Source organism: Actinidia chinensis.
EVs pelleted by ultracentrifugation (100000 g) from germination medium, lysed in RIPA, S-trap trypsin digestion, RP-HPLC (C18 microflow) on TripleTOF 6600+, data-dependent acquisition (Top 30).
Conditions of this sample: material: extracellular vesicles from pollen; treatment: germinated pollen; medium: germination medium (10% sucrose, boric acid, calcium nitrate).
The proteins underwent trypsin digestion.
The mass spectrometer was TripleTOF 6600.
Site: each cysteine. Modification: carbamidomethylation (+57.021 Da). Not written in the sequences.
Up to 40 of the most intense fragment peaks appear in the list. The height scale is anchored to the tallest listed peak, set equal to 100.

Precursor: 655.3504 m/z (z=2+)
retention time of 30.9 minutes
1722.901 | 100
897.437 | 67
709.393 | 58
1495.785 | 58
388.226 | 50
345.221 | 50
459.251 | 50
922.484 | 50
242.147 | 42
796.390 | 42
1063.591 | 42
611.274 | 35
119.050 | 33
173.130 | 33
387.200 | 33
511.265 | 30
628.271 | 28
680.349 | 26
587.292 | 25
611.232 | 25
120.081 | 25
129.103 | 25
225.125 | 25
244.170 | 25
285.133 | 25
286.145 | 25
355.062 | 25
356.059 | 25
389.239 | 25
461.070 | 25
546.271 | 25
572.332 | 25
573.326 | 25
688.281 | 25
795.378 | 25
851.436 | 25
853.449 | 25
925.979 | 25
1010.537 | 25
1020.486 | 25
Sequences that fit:
1) (pyro)-QGFVSVHLAPGSK (0.90)
Modifications: cyclisation to pyroglutamate on the N-terminus; Monoisotopic mass: 1308.6826 Da; Share of listed intensity explained: 22%; Bonds covered: 4 of 12; Source protein: MLO-like protein (CEY00_Acc23469, A0A2R6PZA7); Location: 3-15; Precursor neutral mass: 1308.686 Da
Fragment assignments:
1722.901 | 100 <?>
897.437 | 67 <?>
709.393 | 58 <y7>
1495.785 | 58 <?>
388.226 | 50 <y4>
345.221 | 50 <?>
459.251 | 50 <y5>
922.484 | 50 <b9>
242.147 | 42 <?>
796.390 | 42 <?>
1063.591 | 42 <?>
611.274 | 35 <?>
119.050 | 33 <?>
173.130 | 33 <?>
387.200 | 33 <?>
511.265 | 30 <?>
628.271 | 28 <?>
680.349 | 26 <?>
587.292 | 25 <?>
611.232 | 25 <?>
120.081 | 25 <immonium F>
129.103 | 25 <y1-H2O>
225.125 | 25 <?>
244.170 | 25 <?>
285.133 | 25 <?>
286.145 | 25 <?>
355.062 | 25 <?>
356.059 | 25 <?>
389.239 | 25 <?>
461.070 | 25 <?>
546.271 | 25 <?>
572.332 | 25 <y6>
573.326 | 25 <?>
688.281 | 25 <?>
795.378 | 25 <?>
851.436 | 25 <b8>
853.449 | 25 <?>
925.979 | 25 <?>
1010.537 | 25 <?>
1020.486 | 25 <?>